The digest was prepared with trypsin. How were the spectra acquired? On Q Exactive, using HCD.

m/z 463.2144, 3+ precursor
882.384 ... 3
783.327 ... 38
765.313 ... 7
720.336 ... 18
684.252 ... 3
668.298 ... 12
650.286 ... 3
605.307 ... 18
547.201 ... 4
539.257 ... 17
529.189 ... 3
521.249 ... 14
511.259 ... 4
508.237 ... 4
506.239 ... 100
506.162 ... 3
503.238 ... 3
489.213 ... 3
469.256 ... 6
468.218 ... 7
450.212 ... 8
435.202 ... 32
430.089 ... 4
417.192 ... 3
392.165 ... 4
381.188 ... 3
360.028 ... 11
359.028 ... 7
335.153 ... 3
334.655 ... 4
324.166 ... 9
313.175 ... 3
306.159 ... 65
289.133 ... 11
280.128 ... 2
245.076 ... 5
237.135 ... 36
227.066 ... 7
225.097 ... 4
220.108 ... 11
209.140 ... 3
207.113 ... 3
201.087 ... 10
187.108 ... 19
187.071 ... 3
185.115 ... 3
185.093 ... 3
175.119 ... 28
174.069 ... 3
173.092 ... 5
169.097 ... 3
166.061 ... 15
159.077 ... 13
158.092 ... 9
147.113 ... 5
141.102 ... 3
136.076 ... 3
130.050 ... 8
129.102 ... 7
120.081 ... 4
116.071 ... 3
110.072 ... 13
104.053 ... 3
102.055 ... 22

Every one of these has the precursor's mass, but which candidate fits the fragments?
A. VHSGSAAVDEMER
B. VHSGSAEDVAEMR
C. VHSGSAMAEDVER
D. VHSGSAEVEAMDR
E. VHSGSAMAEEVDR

Option B.

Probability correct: 99%
Matched peaks: 506.239 is y4 | 306.159 is y2 | 783.327 is b8 | 237.135 is b2 | 435.202 is y3 | 175.119 is y1 | 102.055 is imm. E | 720.336 is y6 | 605.307 is y5 | 539.257 is b6 | 521.249 is b6-H2O | 159.077 is SA internal | 110.072 is imm. H | 668.298 is b7 | 289.133 is y2-NH3 | 201.087 is AE internal | 158.092 is y1-NH3 | 324.166 is b3 | 450.212 is b5-H2O | 468.218 is b5 | 227.066 is ED-H2O internal | 765.313 is b8-H2O | 173.092 is AE-CO internal | 245.076 is ED internal | 511.259 is a6 | 225.097 is HS internal | 334.655 is b7^2 | 392.165 is b8^2 | 209.140 is a2 | 417.192 is y3-H2O | 489.213 is y4-NH3 | 650.286 is b7-H2O | 381.188 is b4 | 104.053 is imm. M